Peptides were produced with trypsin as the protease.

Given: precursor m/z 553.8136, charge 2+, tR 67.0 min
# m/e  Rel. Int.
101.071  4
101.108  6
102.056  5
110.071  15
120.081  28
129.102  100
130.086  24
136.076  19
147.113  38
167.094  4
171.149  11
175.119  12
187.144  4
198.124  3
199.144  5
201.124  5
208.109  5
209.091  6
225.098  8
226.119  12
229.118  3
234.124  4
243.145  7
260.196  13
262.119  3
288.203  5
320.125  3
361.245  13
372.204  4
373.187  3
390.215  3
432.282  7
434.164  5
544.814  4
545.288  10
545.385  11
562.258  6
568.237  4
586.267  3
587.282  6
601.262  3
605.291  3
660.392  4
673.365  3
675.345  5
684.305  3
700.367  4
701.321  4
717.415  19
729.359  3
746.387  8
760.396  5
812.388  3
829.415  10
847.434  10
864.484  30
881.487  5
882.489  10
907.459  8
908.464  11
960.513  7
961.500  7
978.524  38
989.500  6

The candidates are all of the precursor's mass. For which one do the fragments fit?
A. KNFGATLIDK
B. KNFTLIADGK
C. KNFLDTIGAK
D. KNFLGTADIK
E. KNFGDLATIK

Option: E; peptide: KNFGDLATIK. In terms of matched b and y ions, the counts are 8 for A, 7 for B, 7 for C, 9 for D and 15 for E.

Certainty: very high, 99%
Assignments:
147.11 → y1
260.20 → y2
361.25 → y3
432.28 → y4
660.39 → y6
717.42 → y7
864.48 → y8
978.52 → y9
243.15 → b2
390.22 → b3
562.26 → b5
675.35 → b6
746.39 → b7
847.43 → b8
960.51 → b9
129.10 → y1-H2O
130.09 → y1-NH3
961.50 → y9-NH3
226.12 → b2-NH3
372.20 → b3-H2O
373.19 → b3-NH3
729.36 → b7-NH3
829.42 → b8-H2O
101.11 → a1
544.81 → precursor-H2O^2+
201.12 → internal DL-CO
229.12 → internal DL
234.12 → internal NF-CO
262.12 → internal NF
320.13 → internal FGD
434.16 → internal NFGD
120.08 → immonium F